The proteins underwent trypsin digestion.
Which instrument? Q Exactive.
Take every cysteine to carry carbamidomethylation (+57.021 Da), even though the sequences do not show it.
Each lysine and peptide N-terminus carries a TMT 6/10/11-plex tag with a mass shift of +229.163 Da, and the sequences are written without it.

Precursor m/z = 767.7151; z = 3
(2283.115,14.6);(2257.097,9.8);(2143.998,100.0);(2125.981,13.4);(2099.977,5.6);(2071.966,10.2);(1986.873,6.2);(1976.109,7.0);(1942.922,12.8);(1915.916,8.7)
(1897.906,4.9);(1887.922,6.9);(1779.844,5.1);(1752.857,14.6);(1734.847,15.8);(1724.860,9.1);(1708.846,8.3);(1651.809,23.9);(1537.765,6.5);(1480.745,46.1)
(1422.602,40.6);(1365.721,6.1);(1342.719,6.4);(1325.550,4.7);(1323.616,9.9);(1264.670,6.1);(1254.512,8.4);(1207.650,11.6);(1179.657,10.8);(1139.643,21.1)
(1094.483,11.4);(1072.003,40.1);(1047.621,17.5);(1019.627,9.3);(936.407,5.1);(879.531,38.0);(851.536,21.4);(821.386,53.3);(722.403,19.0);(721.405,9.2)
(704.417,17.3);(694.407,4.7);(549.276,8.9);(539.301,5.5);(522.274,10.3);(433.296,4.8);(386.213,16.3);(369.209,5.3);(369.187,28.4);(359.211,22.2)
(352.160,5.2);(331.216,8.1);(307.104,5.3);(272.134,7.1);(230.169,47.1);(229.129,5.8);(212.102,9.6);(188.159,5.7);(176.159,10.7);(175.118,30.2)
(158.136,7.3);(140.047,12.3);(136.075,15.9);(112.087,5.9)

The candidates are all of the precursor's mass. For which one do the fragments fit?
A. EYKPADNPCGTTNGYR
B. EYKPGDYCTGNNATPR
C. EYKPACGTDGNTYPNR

C

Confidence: 0.99
Peaks accounted for:
| m/z | ion |
|---|---|
| 175.118 | y1 |
| 386.213 | y3 |
| 549.276 | y4 |
| 821.386 | y7 |
| 936.407 | y8 |
| 1094.483 | y10 |
| 1254.512 | y11 |
| 1325.550 | y12 |
| 1422.602 | y13 |
| 1779.844 | y14 |
| 1942.922 | y15 |
| 359.211 | b1 |
| 522.274 | b2 |
| 879.531 | b3 |
| 1047.621 | b5 |
| 1207.650 | b6 |
| 1264.670 | b7 |
| 1365.721 | b8 |
| 1480.745 | b9 |
| 1537.765 | b10 |
| 1651.809 | b11 |
| 1752.857 | b12 |
| 1915.916 | b13 |
| 272.134 | y2-17 |
| 369.187 | y3-17 |
| 1734.847 | b12-18 |
| 1897.906 | b13-18 |
| 331.216 | a1 |
| 851.536 | a3 |
| 1019.627 | a5 |
| 1179.657 | a6 |
| 1724.860 | a12 |
| 1887.922 | a13 |
| 212.102 | PN internal |
| 112.087 | imm R-17 |
| 136.075 | imm Y |
| 230.169 | tag ion |